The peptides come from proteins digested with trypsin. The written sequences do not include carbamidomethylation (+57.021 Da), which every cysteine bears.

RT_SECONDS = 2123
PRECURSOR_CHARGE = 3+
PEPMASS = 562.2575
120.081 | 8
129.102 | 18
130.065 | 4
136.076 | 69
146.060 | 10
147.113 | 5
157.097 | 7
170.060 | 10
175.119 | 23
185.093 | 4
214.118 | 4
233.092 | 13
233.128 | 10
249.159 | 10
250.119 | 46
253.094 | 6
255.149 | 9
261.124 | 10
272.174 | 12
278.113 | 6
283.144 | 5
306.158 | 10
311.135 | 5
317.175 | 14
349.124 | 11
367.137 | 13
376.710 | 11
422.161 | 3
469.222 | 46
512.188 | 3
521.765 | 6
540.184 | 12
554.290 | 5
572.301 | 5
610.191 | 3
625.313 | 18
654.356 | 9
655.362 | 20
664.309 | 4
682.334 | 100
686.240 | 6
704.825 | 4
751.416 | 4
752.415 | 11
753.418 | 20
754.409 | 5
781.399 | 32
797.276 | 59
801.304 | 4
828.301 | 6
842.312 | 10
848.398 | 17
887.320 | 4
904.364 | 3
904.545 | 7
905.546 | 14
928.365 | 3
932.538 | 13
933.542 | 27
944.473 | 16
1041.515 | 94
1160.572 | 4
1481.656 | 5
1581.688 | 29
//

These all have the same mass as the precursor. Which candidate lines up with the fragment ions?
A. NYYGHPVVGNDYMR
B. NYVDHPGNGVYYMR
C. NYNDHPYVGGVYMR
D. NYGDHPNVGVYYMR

The answer is C, NYNDHPYVGGVYMR.

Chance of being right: 0.99
Ions assigned: y1 at 175.119, y2 at 306.158, y3 at 469.222, y5 at 625.313, y6 at 682.334, y7 at 781.399, y8 at 944.473, y9 at 1041.515, b2 at 278.113, b7 at 904.364, b7-NH3 at 887.320, a2 at 250.119, internal-VG-CO at 129.102, internal-VG at 157.097, internal-VGG at 214.118, internal-PY-CO at 233.128, internal-DH at 253.094, internal-PY at 261.124, internal-NDH at 367.137, imm. Y at 136.076